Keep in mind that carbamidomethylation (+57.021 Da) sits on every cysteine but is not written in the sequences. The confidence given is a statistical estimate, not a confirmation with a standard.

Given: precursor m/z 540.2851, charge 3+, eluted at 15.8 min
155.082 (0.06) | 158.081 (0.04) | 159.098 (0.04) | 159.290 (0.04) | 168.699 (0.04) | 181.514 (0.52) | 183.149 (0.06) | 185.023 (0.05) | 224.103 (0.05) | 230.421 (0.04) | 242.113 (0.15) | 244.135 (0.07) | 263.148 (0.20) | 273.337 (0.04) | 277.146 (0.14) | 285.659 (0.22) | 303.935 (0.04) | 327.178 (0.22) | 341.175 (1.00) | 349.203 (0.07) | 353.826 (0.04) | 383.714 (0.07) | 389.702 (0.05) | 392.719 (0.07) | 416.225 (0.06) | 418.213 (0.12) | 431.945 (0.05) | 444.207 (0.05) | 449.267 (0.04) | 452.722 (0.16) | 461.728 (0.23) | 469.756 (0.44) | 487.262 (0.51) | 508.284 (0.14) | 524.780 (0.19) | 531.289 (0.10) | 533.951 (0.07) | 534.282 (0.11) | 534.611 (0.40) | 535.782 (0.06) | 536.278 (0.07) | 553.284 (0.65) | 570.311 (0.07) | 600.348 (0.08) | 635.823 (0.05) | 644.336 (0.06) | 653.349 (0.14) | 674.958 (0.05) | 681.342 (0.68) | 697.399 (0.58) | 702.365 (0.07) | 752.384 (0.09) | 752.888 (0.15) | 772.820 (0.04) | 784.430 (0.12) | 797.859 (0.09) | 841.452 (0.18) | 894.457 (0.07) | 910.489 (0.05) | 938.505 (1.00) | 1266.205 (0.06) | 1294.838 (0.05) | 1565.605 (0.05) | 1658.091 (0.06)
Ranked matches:
  RTGTHQPGSPLPSQR [0.99]
Mods: none | Chemical formula: C67H111N25O22 | Intensity explained: 70% | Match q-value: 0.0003 | From protein: Uncharacterized protein (CHLRE_08g369250v5, A0A2K3DH26) | Residues: 106-120 | Neutral mass: 1617.833 Da | Residues whose order the peaks leave open: R1-T4, P12-R15
Identified fragments:
155.08 → internal-PG
224.10 → internal-PGS-H2O
242.11 → internal-PGS
244.14 → y4 2+
277.15 → b5 2+
341.18 → b6 2+
349.20 → y6 2+
383.71 → y7-H2O 2+
389.70 → b7 2+
392.72 → y7 2+
416.23 → b4
418.21 → b8 2+
452.72 → b9-H2O 2+
461.73 → b9 2+
469.76 → y9 2+
487.26 → y4
524.78 → y10-H2O 2+
534.28 → parent-H2O 3+
534.61 → parent-NH3 3+
553.28 → b5
600.35 → y5
653.35 → a6
681.34 → b6
697.40 → y6
784.43 → y7
841.45 → y8
938.51 → y9

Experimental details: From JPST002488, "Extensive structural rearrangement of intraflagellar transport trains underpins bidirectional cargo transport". The analysed material came from Chlamydomonas reinhardtii. The sample: strain: CC-4422 (dhc1b-3, mt+); genotype: dhc1b-3 temperature-sensitive dynein-2 heavy chain mutant; material: cilia; treatment: 34 °C for 10 hours, in situ DSSO cross-linking; medium: Tris-acetate-phosphate (TAP); extract: DSSO cross-linked peptides, size exclusion chromatography fraction; fraction: SEC B12. Cleavage enzyme: trypsin. Analysis was carried out on Orbitrap Eclipse.